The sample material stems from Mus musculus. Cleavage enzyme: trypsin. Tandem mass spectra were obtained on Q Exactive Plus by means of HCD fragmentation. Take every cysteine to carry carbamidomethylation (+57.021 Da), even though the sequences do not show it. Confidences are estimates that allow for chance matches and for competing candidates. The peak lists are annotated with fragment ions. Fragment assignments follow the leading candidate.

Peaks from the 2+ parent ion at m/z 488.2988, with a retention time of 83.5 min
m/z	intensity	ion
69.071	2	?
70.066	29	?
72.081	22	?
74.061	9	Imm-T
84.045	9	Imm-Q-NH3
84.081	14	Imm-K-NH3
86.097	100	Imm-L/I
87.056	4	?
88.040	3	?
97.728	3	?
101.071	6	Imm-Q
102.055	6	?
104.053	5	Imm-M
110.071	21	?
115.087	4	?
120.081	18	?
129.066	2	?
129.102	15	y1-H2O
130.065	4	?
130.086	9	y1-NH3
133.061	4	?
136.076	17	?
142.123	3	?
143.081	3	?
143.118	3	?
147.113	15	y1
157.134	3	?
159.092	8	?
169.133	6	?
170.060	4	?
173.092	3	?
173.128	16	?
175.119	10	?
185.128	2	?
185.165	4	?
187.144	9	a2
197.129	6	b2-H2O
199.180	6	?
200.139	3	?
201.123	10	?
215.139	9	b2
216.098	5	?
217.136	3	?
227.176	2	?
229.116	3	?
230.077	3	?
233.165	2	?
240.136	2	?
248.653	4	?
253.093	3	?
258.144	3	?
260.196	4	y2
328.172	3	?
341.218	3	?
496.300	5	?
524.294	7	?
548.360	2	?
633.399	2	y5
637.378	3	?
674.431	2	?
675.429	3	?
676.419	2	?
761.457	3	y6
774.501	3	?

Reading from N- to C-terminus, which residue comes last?
The residue is lysine (K).

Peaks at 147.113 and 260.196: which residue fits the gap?
They sit 113.083 apart, and that matches leucine or isoleucine (L/I) (residue mass 113.084).

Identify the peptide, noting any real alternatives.
LTQIM(ox)LLK 0.99

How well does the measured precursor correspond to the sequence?
Error -0.4 ppm vs. calculated m/z 488.2990.